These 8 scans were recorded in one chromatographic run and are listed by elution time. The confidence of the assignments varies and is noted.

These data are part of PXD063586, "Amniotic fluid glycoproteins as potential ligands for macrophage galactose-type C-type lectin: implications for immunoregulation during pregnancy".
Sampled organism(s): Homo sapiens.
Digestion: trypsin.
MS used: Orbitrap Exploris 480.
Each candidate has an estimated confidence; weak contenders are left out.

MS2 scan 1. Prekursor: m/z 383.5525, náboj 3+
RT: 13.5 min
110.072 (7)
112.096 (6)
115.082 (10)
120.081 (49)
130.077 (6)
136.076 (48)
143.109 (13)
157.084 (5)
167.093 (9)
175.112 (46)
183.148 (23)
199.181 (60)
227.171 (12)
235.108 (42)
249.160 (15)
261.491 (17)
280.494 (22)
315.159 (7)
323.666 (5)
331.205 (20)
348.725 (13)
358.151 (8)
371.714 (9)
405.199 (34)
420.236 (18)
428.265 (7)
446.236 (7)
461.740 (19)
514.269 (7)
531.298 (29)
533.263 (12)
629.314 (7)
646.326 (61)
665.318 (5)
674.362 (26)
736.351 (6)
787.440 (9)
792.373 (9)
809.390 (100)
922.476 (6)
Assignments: 809.390 (y6), 646.326 (y5), 199.181 (a2), 136.076 (imm(Y)), 405.199 (y6^2), 531.298 (y4), 461.740 (y7^2), 514.269 (y4-NH3), 922.476 (y7), 323.666 (y5^2)
Assignment: LLIYDNNKR
Conf.: confident
PTMs: none
Elemental formula: C51H85N15O15
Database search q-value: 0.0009
Protein match: Immunoglobulin lambda variable 1-51 (IGLV1-51, P01701)
Order not fixed by the main ion series: N6-R9

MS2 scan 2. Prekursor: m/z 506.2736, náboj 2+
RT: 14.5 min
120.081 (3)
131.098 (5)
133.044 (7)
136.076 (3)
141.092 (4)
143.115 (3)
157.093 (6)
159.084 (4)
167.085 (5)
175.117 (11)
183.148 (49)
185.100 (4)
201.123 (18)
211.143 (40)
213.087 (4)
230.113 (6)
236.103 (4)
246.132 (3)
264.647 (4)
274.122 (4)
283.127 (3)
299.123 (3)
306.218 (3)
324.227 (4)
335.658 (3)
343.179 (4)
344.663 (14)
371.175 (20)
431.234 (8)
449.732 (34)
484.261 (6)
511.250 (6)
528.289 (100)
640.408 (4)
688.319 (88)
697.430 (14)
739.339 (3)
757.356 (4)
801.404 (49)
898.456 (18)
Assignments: 528.289 (y6), 688.319 (y7), 801.404 (y8), 183.148 (a2), 211.143 (b2), 449.732 (y9^2), 371.175 (int(PIC[+57.0215])), 898.456 (y9), 344.663 (y7^2), 175.117 (y1), 431.234 (y5), 133.044 (imm(C(cam))), 484.261 (b4), 324.227 (b3), 264.647 (y6^2), 274.122 (int(IC[+57.0215])), 306.218 (b3-H2O)
Assignment: LPIC[+57.0215]PGGAAR
Conf.: confident
PTMs: carbamidomethylation on C4
Elemental formula: C43H74N14O12S
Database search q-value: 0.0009
Protein match: Prolactin (PRL, P01236)
Order not fixed by the main ion series: G6-A9

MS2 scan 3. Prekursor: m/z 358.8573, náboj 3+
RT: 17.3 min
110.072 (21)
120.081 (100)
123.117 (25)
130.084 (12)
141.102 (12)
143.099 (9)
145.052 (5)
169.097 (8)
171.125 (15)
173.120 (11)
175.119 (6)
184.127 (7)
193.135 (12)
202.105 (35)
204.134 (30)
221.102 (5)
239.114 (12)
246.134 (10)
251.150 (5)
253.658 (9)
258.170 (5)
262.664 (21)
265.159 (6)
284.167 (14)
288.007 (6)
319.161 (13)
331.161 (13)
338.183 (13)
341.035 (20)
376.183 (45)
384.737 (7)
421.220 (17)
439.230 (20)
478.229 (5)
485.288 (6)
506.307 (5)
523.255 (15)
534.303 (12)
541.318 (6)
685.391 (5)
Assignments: 120.081 (imm(F)), 376.183 (y3), 204.134 (y1), 110.072 (imm(H)), 439.230 (b4), 421.220 (b4-H2O), 523.255 (y4), 338.183 (b3), 319.161 (y2), 534.303 (b5-H2O), 239.114 (int(HT)), 221.102 (int(HT-H2O)), 251.150 (int(LH))
Assignment: SLHTLFGDK[+57.0215]
Conf.: possible
Other contenders: SLHTLFGD[+57.0215]K (unlikely)

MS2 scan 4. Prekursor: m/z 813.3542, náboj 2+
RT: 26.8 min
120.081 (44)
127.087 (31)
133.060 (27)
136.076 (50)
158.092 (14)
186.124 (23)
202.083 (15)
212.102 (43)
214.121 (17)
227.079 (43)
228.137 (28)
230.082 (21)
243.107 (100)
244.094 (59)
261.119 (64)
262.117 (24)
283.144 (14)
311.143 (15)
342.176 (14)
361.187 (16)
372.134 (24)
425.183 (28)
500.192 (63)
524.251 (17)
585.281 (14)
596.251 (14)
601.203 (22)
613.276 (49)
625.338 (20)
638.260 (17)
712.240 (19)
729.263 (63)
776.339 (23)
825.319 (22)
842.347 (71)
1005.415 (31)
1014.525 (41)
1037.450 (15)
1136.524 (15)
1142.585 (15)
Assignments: 243.107 (y2-H2O), 842.347 (b7), 261.119 (y2), 500.192 (int(PNC[+57.0215]Q)), 729.263 (b6), 244.094 (y2-NH3), 136.076 (imm(Y)), 613.276 (int(PNC[+57.0215]QI)), 120.081 (imm(F)), 212.102 (int(PN)), 1005.415 (b8), 425.183 (int(YFN)), 133.060 (y1), 372.134 (int(PNC[+57.0215])), 262.117 (int(FN)), 776.339 (int(PNC[+57.0215]QIY)), 601.203 (b5), 825.319 (b7-NH3), 712.240 (b6-NH3), 524.251 (int(YFNV)), 361.187 (int(FNV)), 202.083 (a2), 342.176 (y3-H2O)
Assignment: [+57.0215]-GDPNC[+57.0215]QIYFNVQN
Conf.: possible
Other contenders: GD[+57.0215]PNC[+57.0215]QIYFNVQN (unlikely)

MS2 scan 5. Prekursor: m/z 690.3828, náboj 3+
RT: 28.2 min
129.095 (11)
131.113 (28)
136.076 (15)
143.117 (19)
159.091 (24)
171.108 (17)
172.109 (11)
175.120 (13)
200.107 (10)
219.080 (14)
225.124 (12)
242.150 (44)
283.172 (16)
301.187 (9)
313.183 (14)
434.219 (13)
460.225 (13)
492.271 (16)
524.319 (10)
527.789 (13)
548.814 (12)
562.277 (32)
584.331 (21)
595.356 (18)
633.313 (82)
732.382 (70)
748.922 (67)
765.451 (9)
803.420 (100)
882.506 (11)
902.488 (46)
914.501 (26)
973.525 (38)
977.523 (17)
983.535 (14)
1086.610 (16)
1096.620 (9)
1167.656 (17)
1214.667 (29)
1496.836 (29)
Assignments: 803.420 (y7), 633.313 (y5), 732.382 (y6), 748.922 (y14^2), 902.488 (y8), 242.150 (b2), 973.525 (y9), 562.277 (y4), 1214.667 (y12), 1496.836 (y14), 914.501 (y17^2), 584.331 (b11^2), 595.356 (int(PK[+57.0215]GALA)), 1167.656 (b11), 1086.610 (y10), 492.271 (b9^2), 983.535 (b9), 219.080 (int(AM[+15.9949])), 460.225 (b4), 434.219 (y3), 175.120 (y1), 225.124 (b2-NH3), 548.814 (b10^2), 882.506 (y17-CH4SO^2), 524.319 (int(PK[+57.0215]GAL)), 1096.620 (b10)
Assignment: IQAM[+15.9949]IPK[+57.0215]GALAVAVAQVC[+57.0215]R
Conf.: likely

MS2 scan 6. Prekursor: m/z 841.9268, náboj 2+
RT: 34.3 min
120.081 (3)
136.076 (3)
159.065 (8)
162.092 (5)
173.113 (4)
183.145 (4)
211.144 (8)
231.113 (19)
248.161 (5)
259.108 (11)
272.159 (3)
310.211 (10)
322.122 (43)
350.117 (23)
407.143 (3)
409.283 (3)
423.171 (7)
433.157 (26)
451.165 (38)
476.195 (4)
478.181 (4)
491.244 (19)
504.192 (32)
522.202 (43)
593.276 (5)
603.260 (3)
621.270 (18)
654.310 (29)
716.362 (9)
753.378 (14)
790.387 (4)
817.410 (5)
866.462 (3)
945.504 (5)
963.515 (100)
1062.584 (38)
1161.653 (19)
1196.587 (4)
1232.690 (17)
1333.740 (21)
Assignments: 963.515 (y9), 522.202 (b4), 322.122 (a2), 451.165 (b3), 1062.584 (y10), 504.192 (b4-H2O), 654.310 (y6), 433.157 (b3-H2O), 350.117 (b2), 1333.740 (y13), 491.244 (y5), 1161.653 (y11), 621.270 (b5), 1232.690 (y12), 753.378 (y7), 310.211 (int(VPL)), 211.144 (int(PL)), 423.171 (a3), 945.504 (y9-H2O), 248.161 (y2), 593.276 (a5), 603.260 (b5-H2O), 136.076 (imm(Y)), 866.462 (y8), 272.159 (int(TAV)), 409.283 (int(VVPL))
Assignment: [+26.0157]-C[+57.0215]YTAVVPLVYGGETK
Conf.: probable
PTMs: an acetaldehyde adduct on the N-terminus and carbamidomethylation on C1
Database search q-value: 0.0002
Protein match: Immunoglobulin J chain (JCHAIN, P01591)
Order not fixed by the main ion series: C1-Y2, G11-E13, T14-K15

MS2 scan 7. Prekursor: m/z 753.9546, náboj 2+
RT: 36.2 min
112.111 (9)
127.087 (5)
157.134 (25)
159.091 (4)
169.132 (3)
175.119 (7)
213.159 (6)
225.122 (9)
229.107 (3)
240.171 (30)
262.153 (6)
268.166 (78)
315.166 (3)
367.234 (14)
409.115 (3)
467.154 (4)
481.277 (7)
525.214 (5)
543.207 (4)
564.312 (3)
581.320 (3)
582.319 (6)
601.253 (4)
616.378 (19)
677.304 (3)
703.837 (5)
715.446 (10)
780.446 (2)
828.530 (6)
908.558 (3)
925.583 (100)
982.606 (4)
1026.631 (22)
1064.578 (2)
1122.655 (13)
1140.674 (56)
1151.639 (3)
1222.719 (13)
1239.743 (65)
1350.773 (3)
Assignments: 925.583 (y9), 268.166 (b2), 1239.743 (y12), 1140.674 (y11), 240.171 (a2), 1026.631 (y10), 616.378 (y6), 367.234 (b3), 1222.719 (y12-NH3), 1122.655 (y11-H2O), 715.446 (y7), 112.111 (a1), 481.277 (b4), 175.119 (y1), 582.319 (b5), 213.159 (int(LV)), 828.530 (y8), 908.558 (y9-NH3), 564.312 (b5-H2O), 315.166 (int(VNT)), 1350.773 (y13-NH3)
Assignment: [+26.0157]-LQVNTPLVGASLLR
Conf.: probable
PTMs: an acetaldehyde adduct on the N-terminus
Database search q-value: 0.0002
Protein match: BPI fold-containing family A member 1 (BPIFA1, Q9NP55)
Order not fixed by the main ion series: L1-Q2, G9-L13

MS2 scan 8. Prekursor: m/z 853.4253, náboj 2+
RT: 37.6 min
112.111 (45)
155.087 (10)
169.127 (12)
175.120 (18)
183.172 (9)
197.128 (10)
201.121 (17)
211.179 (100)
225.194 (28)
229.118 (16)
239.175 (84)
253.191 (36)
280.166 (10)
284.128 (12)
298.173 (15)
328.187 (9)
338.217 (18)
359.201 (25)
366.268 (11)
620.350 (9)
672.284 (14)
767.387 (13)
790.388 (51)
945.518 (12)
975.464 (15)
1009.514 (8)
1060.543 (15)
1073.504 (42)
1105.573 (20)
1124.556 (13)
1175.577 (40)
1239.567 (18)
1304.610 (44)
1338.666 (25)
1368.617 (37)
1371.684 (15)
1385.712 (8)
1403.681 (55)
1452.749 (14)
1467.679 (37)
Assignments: 211.179 (a2), 239.175 (b2), 1403.681 (y12-CH4SO), 1304.610 (y11-CH4SO), 1175.577 (y10-CH4SO), 1368.617 (y11), 1467.679 (y12), 175.120 (y1), 1239.567 (y10), 1060.543 (y9-CH4SO), 767.387 (y6), 945.518 (y8-CH4SO), 620.350 (y5), 1009.514 (y8)
Assignment: [+26.0157]-VLVEDDEIM[+15.9949]QGFIR
Conf.: likely